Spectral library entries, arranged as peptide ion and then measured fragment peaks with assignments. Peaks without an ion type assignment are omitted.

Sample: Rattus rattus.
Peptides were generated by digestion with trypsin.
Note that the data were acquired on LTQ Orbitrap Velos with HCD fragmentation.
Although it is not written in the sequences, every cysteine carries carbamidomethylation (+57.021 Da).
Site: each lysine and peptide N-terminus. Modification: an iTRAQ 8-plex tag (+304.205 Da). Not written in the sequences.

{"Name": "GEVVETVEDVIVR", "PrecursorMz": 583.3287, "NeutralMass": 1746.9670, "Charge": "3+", "ions": [[102.055,135,"imm(E)"],[112.087,12,"imm(R-NH3)"],[158.092,65,"y1-NH3"],[173.128,138,"internal TV-CO"],[175.119,311,"y1"],[183.112,25,"internal TV-H2O"],[185.164,61,"internal VI-CO"],[187.108,35,"internal DV-CO"],[201.123,110,"internal TV"],[203.102,15,"internal ET-CO"],[213.087,78,"internal ET-H2O"],[213.160,64,"internal VI"],[215.103,30,"internal DV"],[227.066,28,"internal ED-H2O"],[229.118,89,"internal EV"],[231.098,18,"internal ET"],[245.077,113,"internal ED"],[257.161,106,"y2-NH3"],[274.187,98,"y2"],[305.209,31,"intact tag"],[312.155,64,"internal VET-H2O"],[326.135,24,"internal VED-H2O"],[328.186,27,"internal EVV"],[330.166,23,"internal VET"],[344.145,173,"internal VED"],[362.230,213,"b1"],[370.246,37,"y3-NH3"],[387.271,103,"y3"],[443.214,18,"internal VEDV"],[445.193,36,"internal TVED"],[457.228,29,"internal EVVE"],[463.278,168,"a2"],[469.311,19,"y4-NH3"],[486.340,384,"y4"],[491.273,999,"b2"],[562.347,215,"a3"],[572.334,14,"b3-H2O"],[590.342,719,"b3"],[601.366,195,"y5"],[661.416,42,"a4"],[689.410,235,"b4"],[712.398,47,"y6-H2O"],[713.392,16,"y6-NH3"],[730.409,327,"y6"],[790.457,16,"a5"],[818.453,111,"b5"],[829.479,91,"y7"],[901.490,111,"b6-H2O"],[919.500,50,"b6"],[930.527,93,"y8"],[1041.561,37,"y9-H2O"],[1059.570,56,"y9"],[1262.624,34,"b9"]]}
Reliability: 0.99

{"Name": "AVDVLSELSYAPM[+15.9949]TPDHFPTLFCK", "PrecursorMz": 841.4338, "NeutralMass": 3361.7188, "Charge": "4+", "ions": [[102.055,112,"imm(E)"],[110.071,64,"imm(H)"],[136.075,447,"imm(Y)"],[181.096,47,"internal TP-H2O"],[183.112,69,"internal LS-H2O"],[189.086,29,"internal SE-CO"],[199.070,75,"internal SE-H2O"],[199.108,27,"internal TP"],[201.123,53,"internal LS"],[215.102,35,"internal VD"],[217.081,114,"internal SE"],[223.107,67,"internal SY-CO"],[245.094,121,"internal PM[+15.9949]"],[251.101,59,"internal SY"],[285.133,55,"internal HF"],[305.208,48,"intact tag"],[312.153,85,"internal LSE-H2O"],[330.164,28,"internal LSE"],[346.142,94,"internal PM[+15.9949]T"],[350.145,70,"internal PDH"],[376.245,262,"b1"],[447.320,25,"a2"],[451.313,180,"y1"],[475.312,179,"b2"],[497.212,71,"internal PDHF"],[498.209,23,"internal PDHF M+1"],[535.302,31,"y6++"],[558.221,45,"internal PM[+15.9949]TPD"],[590.339,999,"b3"],[611.344,154,"y2"],[661.413,64,"a4"],[689.407,846,"b4"],[695.274,44,"internal PM[+15.9949]TPDH"],[758.410,157,"y3"],[783.401,57,"y10++"],[802.490,401,"b5"],[825.434,30,"prec-CH4SO++++"],[833.932,29,"y11++"],[834.429,47,"y11++ M+1"],[889.524,133,"b6"],[923.971,79,"y13-CH4SO++"],[924.474,144,"y13-CH4SO++ M+1"],[947.468,25,"y13-NH3++"],[955.972,72,"y13++"],[956.471,141,"y13++ M+1"],[972.554,37,"y5"],[1000.557,152,"b7-H2O"],[1018.563,330,"b7"],[1069.594,420,"y6"],[1131.646,42,"b8"],[1200.669,139,"b9-H2O"],[1216.659,75,"y7"],[1353.727,23,"y8"]]}
Reliability: 0.99

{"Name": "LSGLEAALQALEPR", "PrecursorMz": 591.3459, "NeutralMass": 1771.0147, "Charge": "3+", "ions": [[101.071,70,"imm(Q)"],[102.055,157,"imm(E)"],[112.087,20,"imm(R-NH3)"],[157.134,93,"internal AL-CO"],[158.092,73,"y1-NH3"],[172.108,42,"internal QA-CO"],[175.119,265,"y1"],[183.077,19,"internal EA-H2O"],[185.129,55,"internal AL"],[200.103,56,"internal QA"],[201.087,17,"internal EA"],[215.139,17,"internal LE-CO"],[225.123,22,"internal LE-H2O"],[242.150,110,"internal LQ"],[243.134,57,"internal LE"],[254.162,44,"y2-H2O"],[255.145,268,"y2-NH3"],[272.172,999,"y2"],[305.209,86,"intact tag"],[313.187,102,"internal ALQ"],[348.196,25,"y6-H2O++"],[383.204,29,"y3-H2O"],[390.297,55,"a1"],[401.214,77,"y3"],[418.294,365,"b1"],[442.230,33,"internal QALE"],[487.316,91,"b2-H2O"],[505.326,121,"b2"],[514.299,127,"y4"],[544.337,115,"b3-H2O"],[562.347,481,"b3"],[585.336,234,"y5"],[647.436,128,"a4"],[675.430,345,"b4"],[695.380,33,"y6-H2O"],[696.368,89,"y6-NH3"],[713.395,203,"y6"],[776.478,54,"a5"],[804.474,512,"b5"],[826.479,90,"y7"],[847.517,24,"a6"],[875.511,302,"b6"],[897.516,53,"y8"],[898.506,20,"y8 M+1"],[946.548,285,"b7"],[968.556,25,"y9"],[1059.627,42,"b8"]]}
Reliability: 0.99

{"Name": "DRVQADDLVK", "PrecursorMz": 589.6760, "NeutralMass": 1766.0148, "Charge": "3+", "ions": [[101.071,32,"imm(Q)"],[112.087,32,"imm(R-NH3)"],[288.672,79,"b2++"],[302.098,36,"internal ADD"],[305.210,65,"intact tag"],[329.694,19,"b3-NH3++"],[402.236,91,"b4++"],[420.236,173,"b1"],[437.754,34,"b5++"],[451.315,234,"y1"],[495.268,258,"b6++"],[543.774,49,"b7-H2O++"],[550.385,64,"y2"],[552.781,999,"b7++"],[559.310,160,"b2-NH3"],[576.337,40,"b2"],[609.323,68,"b8++"],[658.380,94,"b3-NH3"],[663.464,22,"y3"],[675.406,20,"b3"],[786.440,51,"b4-NH3"],[803.463,29,"b4"],[972.508,43,"b6-NH3"],[989.527,93,"b6"],[1086.550,24,"b7-H2O"],[1087.531,71,"b7-NH3"],[1104.554,327,"b7"],[1217.638,35,"b8"]]}
Reliability: 0.99

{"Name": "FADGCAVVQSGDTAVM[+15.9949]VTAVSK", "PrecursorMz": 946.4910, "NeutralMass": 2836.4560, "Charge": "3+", "ions": [[101.071,76,"imm(Q)"],[254.150,103,"internal TAV-H2O"],[256.093,100,"internal GDT-H2O"],[260.087,54,"internal SGD"],[272.161,82,"internal TAV"],[274.104,64,"internal GDT"],[305.209,128,"intact tag"],[318.149,86,"internal AVM[+15.9949]"],[330.148,132,"internal M[+15.9949]VT-H2O"],[348.159,53,"internal M[+15.9949]VT"],[361.136,71,"internal SGDT"],[388.143,51,"internal QSGD"],[419.197,74,"internal TAVM[+15.9949]"],[424.283,98,"a1"],[451.315,368,"y1"],[452.278,481,"b1"],[523.315,260,"b2"],[538.347,722,"y2"],[637.416,295,"y3"],[638.343,561,"b3"],[695.364,124,"b4"],[708.451,220,"y4"],[809.501,295,"y5"],[827.397,125,"a5"],[855.394,396,"b5"],[898.437,145,"a6"],[908.568,108,"y6"],[926.430,999,"b6"],[991.605,121,"y7-CH4SO"],[997.504,141,"a7"],[1025.501,911,"b7"],[1124.570,382,"b8"],[1252.623,102,"b9"]]}
Reliability: 0.99

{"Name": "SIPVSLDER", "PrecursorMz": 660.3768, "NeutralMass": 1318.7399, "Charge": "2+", "ions": [[102.055,46,"imm(E)"],[112.087,122,"imm(R-NH3)"],[157.107,36,"y1-H2O"],[158.092,242,"y1-NH3"],[175.119,892,"y1"],[266.150,256,"internal PVS-H2O"],[284.160,369,"internal PVS"],[286.151,95,"y2-H2O"],[287.135,207,"y2-NH3"],[298.141,20,"internal SLD-H2O"],[304.161,999,"y2"],[305.208,29,"intact tag"],[316.150,116,"internal SLD"],[364.246,72,"a1"],[392.241,383,"b1"],[397.242,20,"internal IPVS"],[402.162,58,"y3-NH3"],[419.185,28,"y3"],[445.190,20,"internal SLDE"],[477.330,58,"a2"],[487.316,53,"b2-H2O"],[505.326,105,"b2"],[512.274,37,"internal PVSLD"],[515.247,17,"y4-NH3"],[619.302,29,"y5"],[815.423,48,"y7"]]}
Reliability: 0.99